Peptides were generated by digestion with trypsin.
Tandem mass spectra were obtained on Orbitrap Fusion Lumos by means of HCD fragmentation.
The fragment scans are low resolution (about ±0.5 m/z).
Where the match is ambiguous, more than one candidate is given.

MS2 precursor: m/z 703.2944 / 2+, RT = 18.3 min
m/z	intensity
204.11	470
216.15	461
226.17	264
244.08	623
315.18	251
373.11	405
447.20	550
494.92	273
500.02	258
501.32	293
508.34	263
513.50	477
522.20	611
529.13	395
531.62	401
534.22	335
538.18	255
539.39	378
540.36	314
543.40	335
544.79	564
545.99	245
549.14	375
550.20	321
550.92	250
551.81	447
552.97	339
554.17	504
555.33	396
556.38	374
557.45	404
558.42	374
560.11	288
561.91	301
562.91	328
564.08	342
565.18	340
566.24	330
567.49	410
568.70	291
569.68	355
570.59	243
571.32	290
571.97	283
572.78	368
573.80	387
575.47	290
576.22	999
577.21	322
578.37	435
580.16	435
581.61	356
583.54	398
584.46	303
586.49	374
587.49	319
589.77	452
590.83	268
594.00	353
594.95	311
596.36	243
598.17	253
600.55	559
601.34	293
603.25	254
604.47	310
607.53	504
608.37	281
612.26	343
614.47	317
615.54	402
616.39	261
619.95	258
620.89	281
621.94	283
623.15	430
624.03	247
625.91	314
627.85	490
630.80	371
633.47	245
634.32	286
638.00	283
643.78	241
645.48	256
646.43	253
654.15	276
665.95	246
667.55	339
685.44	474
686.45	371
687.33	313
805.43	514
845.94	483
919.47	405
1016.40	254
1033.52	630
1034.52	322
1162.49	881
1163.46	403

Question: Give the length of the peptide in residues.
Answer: Its length is 12 residues.

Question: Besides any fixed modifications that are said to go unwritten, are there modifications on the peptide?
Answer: None to report.

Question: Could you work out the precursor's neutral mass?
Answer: First m/z − 1.00728, then × 2: 1404.574 Da.

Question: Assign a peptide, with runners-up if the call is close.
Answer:
1. NEENNTQENEGK | 0.99

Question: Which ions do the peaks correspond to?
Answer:
204.11,y2
216.15,a2
226.17,b2-H2O
244.08,b2
315.18,y3-H2O
373.11,b3
447.20,y4
508.34,y9-H2O²⁺
576.22,y5
577.21,y5 13C
805.43,y7
919.47,y8
1016.40,y9-NH3
1033.52,y9
1034.52,y9 13C
1162.49,y10
1163.46,y10 13C

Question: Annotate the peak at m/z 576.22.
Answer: At m/z 576.22: y5, corresponding to the last 5 residues (ENEGK), charge 1+.

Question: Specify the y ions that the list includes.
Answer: y2, y4, y5, y7, y8, y9 and y10.

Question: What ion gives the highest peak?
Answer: The peak at m/z 576.22 is the ion y5, which here means the last 5 residues (ENEGK), charge 1+.